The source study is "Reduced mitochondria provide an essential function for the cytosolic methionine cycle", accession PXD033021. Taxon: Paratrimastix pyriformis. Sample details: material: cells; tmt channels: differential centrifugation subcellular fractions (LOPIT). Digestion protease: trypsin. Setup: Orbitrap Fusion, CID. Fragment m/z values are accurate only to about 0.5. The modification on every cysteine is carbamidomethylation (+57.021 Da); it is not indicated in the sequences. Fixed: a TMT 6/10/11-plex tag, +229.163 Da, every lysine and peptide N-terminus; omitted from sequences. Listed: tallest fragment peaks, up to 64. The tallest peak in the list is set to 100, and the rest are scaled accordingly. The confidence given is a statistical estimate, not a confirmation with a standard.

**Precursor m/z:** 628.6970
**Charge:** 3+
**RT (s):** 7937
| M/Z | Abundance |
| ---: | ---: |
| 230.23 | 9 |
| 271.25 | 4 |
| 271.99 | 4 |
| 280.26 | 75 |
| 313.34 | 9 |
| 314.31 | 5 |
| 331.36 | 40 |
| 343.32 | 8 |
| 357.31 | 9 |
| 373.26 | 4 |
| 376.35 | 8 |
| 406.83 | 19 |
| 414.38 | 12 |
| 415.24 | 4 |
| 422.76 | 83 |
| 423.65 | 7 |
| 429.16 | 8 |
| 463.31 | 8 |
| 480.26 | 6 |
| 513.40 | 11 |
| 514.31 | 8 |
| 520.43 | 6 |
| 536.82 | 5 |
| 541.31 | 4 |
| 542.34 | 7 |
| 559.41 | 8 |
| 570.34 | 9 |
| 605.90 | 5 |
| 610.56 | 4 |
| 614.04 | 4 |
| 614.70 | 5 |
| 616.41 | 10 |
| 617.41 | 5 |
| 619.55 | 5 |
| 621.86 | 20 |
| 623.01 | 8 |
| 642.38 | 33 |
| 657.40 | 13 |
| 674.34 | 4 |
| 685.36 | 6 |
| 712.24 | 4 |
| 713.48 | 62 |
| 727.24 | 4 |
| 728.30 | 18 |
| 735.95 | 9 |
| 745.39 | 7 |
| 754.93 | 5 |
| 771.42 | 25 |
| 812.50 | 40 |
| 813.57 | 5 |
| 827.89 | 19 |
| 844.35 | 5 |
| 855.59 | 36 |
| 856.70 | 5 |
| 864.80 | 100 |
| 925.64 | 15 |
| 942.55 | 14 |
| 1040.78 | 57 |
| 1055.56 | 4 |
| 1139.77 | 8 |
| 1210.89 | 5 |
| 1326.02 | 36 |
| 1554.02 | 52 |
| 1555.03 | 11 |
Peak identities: 331.36 (y2), 559.41 (y4), 280.26 (y4++), 674.34 (y5), 745.39 (y6), 373.26 (y6++), 844.35 (y7), 422.76 (y7++), 480.26 (y8++), 536.82 (y9++), 621.86 (y11++), 735.95 (y13++), 771.42 (y14++), 343.32 (b1), 414.38 (b2), 513.40 (b3), 642.38 (b4), 713.48 (b5), 357.31 (b5++), 812.50 (b6), 406.83 (b6++), 925.64 (b7), 463.31 (b7++), 1040.78 (b8), 1139.77 (b9), 570.34 (b9++), 1210.89 (b10), 605.90 (b10++), 1326.02 (b11), 1554.02 (b13), 855.59 (b14++), 313.34 (y2-H2O), 541.31 (y4-H2O), 542.34 (y4-NH3), 657.40 (y5-NH3), 728.30 (y6-NH3), 942.55 (y8-NH3), 1055.56 (y9-NH3), 415.24 (b2 M+1), 813.57 (b6 M+1), 1555.03 (b13 M+1)
Putative peptide: IAVEAVLDVADLDRR (confidence 99%)
Modified residues: only the fixed ones
Molecular formula: C79[13C]4H143N22[15N]O26
Precursor error: +0.7 ppm
Explained intensity: 77%
Backbone bonds with an ion: 13 of 14
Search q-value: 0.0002
From protein: T-complex protein 1 subunit epsilon (PAPYR_797, A0ABQ8UUH6)
Protein positions: 188-202
Taxon: Paratrimastix pyriformis